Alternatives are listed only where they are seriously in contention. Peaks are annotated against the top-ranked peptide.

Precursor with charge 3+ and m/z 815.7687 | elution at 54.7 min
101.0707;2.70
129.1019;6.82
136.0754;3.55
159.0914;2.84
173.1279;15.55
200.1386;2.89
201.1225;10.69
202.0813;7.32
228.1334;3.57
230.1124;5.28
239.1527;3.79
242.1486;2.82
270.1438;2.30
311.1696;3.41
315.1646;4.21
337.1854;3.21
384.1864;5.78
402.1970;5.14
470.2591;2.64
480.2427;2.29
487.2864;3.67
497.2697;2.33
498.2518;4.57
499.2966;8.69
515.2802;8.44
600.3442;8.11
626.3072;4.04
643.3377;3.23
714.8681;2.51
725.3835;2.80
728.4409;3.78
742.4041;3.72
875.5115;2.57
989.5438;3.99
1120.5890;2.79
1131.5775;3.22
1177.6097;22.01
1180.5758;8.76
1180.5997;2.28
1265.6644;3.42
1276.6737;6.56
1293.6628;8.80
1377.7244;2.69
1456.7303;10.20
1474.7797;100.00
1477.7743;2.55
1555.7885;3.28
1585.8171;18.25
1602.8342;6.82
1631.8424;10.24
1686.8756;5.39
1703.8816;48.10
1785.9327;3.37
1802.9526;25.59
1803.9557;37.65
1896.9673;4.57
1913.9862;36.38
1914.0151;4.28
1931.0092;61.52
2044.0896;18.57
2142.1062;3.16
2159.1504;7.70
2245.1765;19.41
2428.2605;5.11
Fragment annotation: {"immonium Q": 101.0707, "a2+": 173.1279, "b2+": 201.1225, "internal SN": 202.0813, "y3-H2O+": 228.1334, "internal TQ": 230.1124, "internal LQ": 242.1486, "b3-H2O+": 270.1438, "internal LSN": 315.1646, "b4-H2O+": 384.1864, "b4+": 402.1970, "a5+": 487.2864, "b5-H2O+": 497.2697, "b5-NH3+": 498.2518, "y5+": 499.2966, "b5+": 515.2802, "y6+": 600.3442, "b6-NH3+": 626.3072, "b6+": 643.3377, "b7-NH3+": 725.3835, "y7+": 728.4409, "b7+": 742.4041, "y8+": 875.5115, "y9+": 989.5438, "y10+": 1120.5890, "y11+": 1177.6097, "y12+": 1276.6737, "y13+": 1377.7244, "b14+": 1456.7303, "y14+": 1474.7797, "y15-NH3+": 1585.8171, "y15+": 1602.8342, "y16+": 1703.8816, "y17-NH3+": 1785.9327, "y17+": 1802.9526, "y17+ 13C": 1803.9557, "y18-NH3+": 1913.9862, "y18+": 1931.0092, "y21+": 2245.1765}
Best match: SLSNLQVTQPTVGMNFKTPRGAV (almost certain)
PTMs: none
Molecular formula: C106H177N31O33S
Matched intensity: 81%
Bond coverage: 16 of 22
From protein: Small ribosomal subunit protein eS17 (RPS17, A5PK63)
Residues: 113-135
Species: Bos taurus
Observed mass: 2444.284 Da
Order not fixed by the main ion series: S1-L2, S3-N4, P19-V23

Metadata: Source organism: Bos taurus. Proteolytic digestion was not part of the sample preparation.